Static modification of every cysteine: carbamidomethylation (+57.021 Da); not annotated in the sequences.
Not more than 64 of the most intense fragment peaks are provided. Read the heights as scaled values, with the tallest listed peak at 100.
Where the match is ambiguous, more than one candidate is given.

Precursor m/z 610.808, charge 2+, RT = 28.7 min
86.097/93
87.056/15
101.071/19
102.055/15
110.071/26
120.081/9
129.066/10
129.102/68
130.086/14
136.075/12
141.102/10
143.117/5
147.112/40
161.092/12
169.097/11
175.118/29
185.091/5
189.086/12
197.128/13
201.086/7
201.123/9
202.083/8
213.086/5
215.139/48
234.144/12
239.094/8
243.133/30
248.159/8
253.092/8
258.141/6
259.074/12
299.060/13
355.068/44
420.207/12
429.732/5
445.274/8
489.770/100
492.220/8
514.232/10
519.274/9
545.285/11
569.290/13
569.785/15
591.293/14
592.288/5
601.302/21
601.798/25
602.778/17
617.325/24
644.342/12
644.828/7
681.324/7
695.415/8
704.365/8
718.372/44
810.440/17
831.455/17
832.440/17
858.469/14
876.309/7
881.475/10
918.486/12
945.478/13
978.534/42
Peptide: TSNSLTGDANIK - almost certain, 99%
Modifications: none | Theoretical neutral mass: 1219.6044 Da | Matched intensity: 33% | Backbone bonds with an ion: 7 of 11 | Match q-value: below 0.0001 | Stretches of unproven order: T1-S2, G7-D8, A9-I11
Interpreted peaks:
mz,ion
86.097,immonium L/I
87.056,immonium N
129.102,y1-H2O
130.086,y1-NH3
147.112,y1
161.092,a2
189.086,b2
445.274,y4
601.798,prec-H2O++
617.325,y6
718.372,y7
831.455,y8
918.486,y9
Looks chimeric with: IEPADAHVLQK (2+, m/z 610.84): b2 243.133, y6 695.415, y7 810.440, y8 881.475, y9 978.534

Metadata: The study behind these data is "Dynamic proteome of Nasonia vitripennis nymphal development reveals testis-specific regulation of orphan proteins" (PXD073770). The sample originates from Nasonia vitripennis. Proteomic profiling of heads, legs and testes of Nasonia vitripennis males across four successive pupal stages (white, red-eyed white, bicolor, black nymph), with a focus on testis differentiation. Each tissue and stage was sampled as three independent pools of 64 wasps. The proteins had been digested by trypsin. Acquisition instrument: Q Exactive HF.